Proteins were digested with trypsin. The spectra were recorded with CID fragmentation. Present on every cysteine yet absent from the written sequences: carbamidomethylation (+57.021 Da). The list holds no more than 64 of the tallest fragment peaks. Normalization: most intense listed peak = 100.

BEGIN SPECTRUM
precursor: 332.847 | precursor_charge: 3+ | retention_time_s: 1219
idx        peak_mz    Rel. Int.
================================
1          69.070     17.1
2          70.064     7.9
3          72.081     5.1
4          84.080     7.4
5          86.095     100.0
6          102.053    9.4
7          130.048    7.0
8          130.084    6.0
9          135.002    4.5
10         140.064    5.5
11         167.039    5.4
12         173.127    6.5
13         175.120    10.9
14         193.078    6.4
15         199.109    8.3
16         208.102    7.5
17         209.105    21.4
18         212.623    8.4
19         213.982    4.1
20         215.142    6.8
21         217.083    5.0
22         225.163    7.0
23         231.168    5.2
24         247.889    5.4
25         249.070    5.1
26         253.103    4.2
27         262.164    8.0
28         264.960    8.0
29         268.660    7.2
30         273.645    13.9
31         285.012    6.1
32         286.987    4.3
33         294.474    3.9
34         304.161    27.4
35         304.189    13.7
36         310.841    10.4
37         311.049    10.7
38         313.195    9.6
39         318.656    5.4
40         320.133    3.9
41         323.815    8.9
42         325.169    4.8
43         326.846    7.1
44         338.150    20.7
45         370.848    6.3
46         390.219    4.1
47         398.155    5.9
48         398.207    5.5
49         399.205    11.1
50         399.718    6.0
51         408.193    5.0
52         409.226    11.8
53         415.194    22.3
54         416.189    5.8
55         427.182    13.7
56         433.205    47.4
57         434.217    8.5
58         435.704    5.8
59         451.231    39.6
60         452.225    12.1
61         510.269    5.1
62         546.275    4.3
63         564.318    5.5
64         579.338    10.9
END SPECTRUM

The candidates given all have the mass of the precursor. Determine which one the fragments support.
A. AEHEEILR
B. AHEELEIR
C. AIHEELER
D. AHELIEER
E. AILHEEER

Choice D (AHELIEER). Series b and y, matched ions: 2 for A, 3 for B, 4 for C, 8 for D and 4 for E.

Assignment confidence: fairly high, 90%
Fragment annotation: 86.095 = imm. L/I, 175.120 = y1, 208.102 = y3-H2O 2+, 209.105 = b2, 273.645 = y4 2+, 304.161 = y2, 320.133 = b3-H2O, 338.150 = b3, 415.194 = y3-H2O, 433.205 = y3, 451.231 = b4, 564.318 = b5